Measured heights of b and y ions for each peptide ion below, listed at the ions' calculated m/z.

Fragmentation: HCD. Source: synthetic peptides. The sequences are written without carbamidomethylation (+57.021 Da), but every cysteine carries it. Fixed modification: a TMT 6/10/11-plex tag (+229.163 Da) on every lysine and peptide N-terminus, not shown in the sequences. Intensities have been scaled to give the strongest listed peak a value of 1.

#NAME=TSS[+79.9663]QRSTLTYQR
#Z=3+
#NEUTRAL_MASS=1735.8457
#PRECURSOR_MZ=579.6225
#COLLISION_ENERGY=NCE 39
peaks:
175.119, int 1.000 y(1)
303.178, int 0.090 y(2)
331.218, int 0.140 b(1)
418.250, int 0.080 b(2)
466.241, int 0.170 y(3)
512.780, int 0.060 y(8)^2
567.289, int 0.440 y(4)
576.810, int 0.340 y(9)^2
680.373, int 0.240 y(5)
781.420, int 0.230 y(6)
868.452, int 0.350 y(7)
//

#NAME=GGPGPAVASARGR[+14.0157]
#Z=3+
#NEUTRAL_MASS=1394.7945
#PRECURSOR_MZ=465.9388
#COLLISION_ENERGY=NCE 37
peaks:
189.135, int 0.070 y(1)
237.151, int 0.020 y(4)^2
246.156, int 0.040 y(2)
280.667, int 0.040 y(5)^2
287.192, int 0.040 b(1)
316.185, int 0.050 y(6)^2
344.213, int 0.150 b(2)
365.720, int 0.040 y(7)^2
441.266, int 0.030 b(3)
449.764, int 0.090 y(9)^2
473.294, int 0.020 y(4)
478.275, int 0.040 y(10)^2
498.287, int 1.000 b(4)
526.802, int 0.120 y(11)^2
555.312, int 0.110 y(12)^2
560.326, int 0.080 y(5)
575.830, int 0.020 b(11)^2
595.340, int 0.020 b(5)
631.363, int 0.120 y(6)
666.377, int 0.460 b(6)
730.432, int 0.040 y(7)
765.446, int 0.040 b(7)
801.469, int 0.020 y(8)
836.483, int 0.010 b(8)
898.522, int 0.020 y(9)
955.543, int 0.010 y(10)
//

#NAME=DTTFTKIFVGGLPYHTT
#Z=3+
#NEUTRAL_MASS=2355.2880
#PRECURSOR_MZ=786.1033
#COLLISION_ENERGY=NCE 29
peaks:
358.172, int 0.170 y(3)
576.837, int 0.080 b(6)^2
618.288, int 0.130 y(5)
633.379, int 0.090 b(7)^2
706.913, int 0.180 b(8)^2
756.447, int 0.160 b(9)^2
784.958, int 0.060 b(10)^2
813.469, int 0.350 b(11)^2
870.011, int 1.000 b(12)^2
918.537, int 0.100 b(13)^2
1000.069, int 0.500 b(14)^2
//